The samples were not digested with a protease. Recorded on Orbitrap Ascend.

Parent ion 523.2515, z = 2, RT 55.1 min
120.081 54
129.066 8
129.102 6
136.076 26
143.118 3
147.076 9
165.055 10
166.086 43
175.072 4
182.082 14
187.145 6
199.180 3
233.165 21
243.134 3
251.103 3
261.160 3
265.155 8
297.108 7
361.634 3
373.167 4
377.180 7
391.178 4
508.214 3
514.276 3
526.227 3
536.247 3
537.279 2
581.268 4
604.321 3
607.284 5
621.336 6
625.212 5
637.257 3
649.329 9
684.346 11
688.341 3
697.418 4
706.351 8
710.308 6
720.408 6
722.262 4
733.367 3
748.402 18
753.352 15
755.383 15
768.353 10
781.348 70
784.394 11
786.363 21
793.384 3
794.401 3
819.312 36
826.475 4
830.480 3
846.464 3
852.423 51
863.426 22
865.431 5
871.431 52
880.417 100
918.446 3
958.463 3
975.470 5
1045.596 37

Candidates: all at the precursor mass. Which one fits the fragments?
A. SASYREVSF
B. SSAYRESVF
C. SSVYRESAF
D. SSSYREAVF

Answer D: SSSYREAVF.

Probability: 0.99
Identified fragments: 166.09 -> y1 +F, 265.16 -> y2 +V, 621.34 -> y5 +REA, 784.39 -> y6 +Y, 871.43 -> y7 +S, 958.46 -> y8 +S, 175.07 -> b2 +SS, 581.27 -> b5 +SYR, 710.31 -> b6 +E, 781.35 -> b7 +A, 391.18 -> b7 2+, 880.42 -> b8 +V, 147.08 -> a2, 753.35 -> a7, 852.42 -> a8, 251.10 -> int(SY), 536.25 -> int(SYRE), 120.08 -> imm(F), 136.08 -> imm(Y)
Probable co-eluting peptide: AGYAFRQAY (2+), giving 129.07 -> b2, 182.08 -> y1, 537.28 -> y4, 684.35 -> y5, 755.38 -> y6, 865.43 -> b8, 918.45 -> y7, 975.47 -> y8